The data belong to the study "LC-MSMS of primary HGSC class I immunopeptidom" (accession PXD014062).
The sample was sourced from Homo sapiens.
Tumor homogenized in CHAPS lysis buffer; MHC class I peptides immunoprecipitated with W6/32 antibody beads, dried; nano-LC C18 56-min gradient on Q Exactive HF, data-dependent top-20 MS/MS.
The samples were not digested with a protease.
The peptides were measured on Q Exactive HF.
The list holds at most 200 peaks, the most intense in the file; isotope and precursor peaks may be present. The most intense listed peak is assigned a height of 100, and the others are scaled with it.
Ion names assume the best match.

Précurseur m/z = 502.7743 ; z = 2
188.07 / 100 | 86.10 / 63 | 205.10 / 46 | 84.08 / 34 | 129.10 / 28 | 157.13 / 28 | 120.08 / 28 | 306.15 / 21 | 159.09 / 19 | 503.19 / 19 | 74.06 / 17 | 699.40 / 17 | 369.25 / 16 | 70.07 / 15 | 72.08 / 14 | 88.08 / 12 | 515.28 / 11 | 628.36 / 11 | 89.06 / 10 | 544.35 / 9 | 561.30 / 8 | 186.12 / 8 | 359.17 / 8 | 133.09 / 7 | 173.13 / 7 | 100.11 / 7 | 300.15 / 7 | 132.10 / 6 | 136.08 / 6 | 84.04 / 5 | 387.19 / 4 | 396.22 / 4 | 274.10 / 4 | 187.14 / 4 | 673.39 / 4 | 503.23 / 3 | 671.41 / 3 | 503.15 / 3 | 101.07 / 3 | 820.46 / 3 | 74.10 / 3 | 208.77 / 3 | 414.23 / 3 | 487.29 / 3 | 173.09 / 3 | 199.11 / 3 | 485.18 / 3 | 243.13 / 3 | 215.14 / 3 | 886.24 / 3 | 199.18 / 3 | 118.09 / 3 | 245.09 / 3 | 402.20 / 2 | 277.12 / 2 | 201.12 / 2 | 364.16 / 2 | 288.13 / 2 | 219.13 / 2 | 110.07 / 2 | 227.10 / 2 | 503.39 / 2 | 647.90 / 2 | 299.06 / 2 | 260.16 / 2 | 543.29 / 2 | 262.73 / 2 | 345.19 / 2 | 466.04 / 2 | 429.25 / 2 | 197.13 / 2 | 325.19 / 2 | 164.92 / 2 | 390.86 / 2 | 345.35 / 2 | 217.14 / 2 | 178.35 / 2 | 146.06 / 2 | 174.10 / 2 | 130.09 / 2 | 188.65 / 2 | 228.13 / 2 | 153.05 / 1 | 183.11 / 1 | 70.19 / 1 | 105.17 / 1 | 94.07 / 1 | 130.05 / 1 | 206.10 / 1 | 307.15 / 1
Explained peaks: 205.10 (y1 +W), 306.15 (y2 +T), 402.20 (b4), 515.28 (b5 +L), 628.36 (b6 +L), 699.40 (b7 +A), 288.13 (y2-H2O), 359.17 (y3-H2O), 199.11 (b2-NH3), 487.29 (a5), 671.41 (a7), 274.10 (int. SGE), 300.15 (int. GEL), 387.19 (int. SGEL), 74.06 (immonium T), 84.04 (immonium E-H2O), 84.08 (immonium K-NH3), 86.10 (immonium L/I), 159.09 (immonium W), 206.10 (y1 iso1), 307.15 (y2 iso1)
Match: KSGELLATW
P(correct): 99%
Chemical formula: C46H73N11O14
Precursor mass error: +0.2 ppm
Cleavages seen: 5 of 8
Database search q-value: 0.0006
Observed mass: 1003.534 Da
Stretches of unproven order: K1-E4